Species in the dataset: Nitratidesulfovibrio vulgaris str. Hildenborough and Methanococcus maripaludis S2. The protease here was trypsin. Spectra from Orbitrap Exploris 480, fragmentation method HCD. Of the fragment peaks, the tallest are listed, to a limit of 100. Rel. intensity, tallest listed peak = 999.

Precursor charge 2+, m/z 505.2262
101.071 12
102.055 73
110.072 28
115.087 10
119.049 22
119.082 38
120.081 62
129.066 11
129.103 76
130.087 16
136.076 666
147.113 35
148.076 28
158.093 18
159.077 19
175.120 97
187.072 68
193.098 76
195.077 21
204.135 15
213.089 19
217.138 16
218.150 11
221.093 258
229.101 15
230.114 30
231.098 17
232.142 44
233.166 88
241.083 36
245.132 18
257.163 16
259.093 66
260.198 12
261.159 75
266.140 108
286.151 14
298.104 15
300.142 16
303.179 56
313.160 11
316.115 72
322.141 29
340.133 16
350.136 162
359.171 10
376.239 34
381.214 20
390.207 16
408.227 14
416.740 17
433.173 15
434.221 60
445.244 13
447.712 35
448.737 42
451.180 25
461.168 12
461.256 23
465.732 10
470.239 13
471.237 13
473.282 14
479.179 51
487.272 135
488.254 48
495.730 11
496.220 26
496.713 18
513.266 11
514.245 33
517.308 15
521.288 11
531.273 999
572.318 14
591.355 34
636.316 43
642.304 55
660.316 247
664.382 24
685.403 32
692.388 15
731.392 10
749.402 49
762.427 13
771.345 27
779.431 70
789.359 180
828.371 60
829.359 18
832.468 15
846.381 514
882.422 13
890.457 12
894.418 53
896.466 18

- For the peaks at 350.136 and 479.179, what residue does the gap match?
  The separation is 129.043, consistent with glutamate (E) at residue mass 129.043.

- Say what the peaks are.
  [(175.120, "y1 +R"), (232.142, "y2 +G"), (303.179, "y3 +A"), (434.221, "y4 +M"), (531.273, "y5 +P"), (266.140, "y5^2+"), (660.316, "y6 +E"), (789.359, "y7 +E"), (846.381, "y8 +G"), (221.093, "b2 +YG"), (350.136, "b3 +E"), (479.179, "b4 +E"), (158.093, "y1-NH3"), (286.151, "y3-NH3"), (514.245, "y5-NH3"), (642.304, "y6-H2O"), (771.345, "y7-H2O"), (828.371, "y8-H2O"), (829.359, "y8-NH3"), (461.168, "b4-H2O"), (193.098, "a2"), (322.141, "a3"), (496.220, "prec-H2O^2+"), (496.713, "prec-NH3^2+"), (101.071, "int AG-CO"), (129.066, "int AG"), (159.077, "int GE-CO"), (187.072, "int GE"), (229.101, "int PM"), (231.098, "int EE-CO"), (241.083, "int EE-H2O"), (259.093, "int EE"), (298.104, "int GEE-H2O"), (316.115, "int GEE"), (102.055, "imm(E)"), (136.076, "imm(Y)")]

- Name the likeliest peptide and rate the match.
  YGEEPMAGR (confidence 99%)

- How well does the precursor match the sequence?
  Calculated m/z: 505.2240; error: +4.3 ppm.

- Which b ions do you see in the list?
  b2, b3 and b4.

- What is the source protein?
  Ribosomal RNA small subunit methyltransferase H (rsmH, P62470, Nitratidesulfovibrio vulgaris), residues 166 to 174.

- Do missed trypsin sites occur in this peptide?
  None present.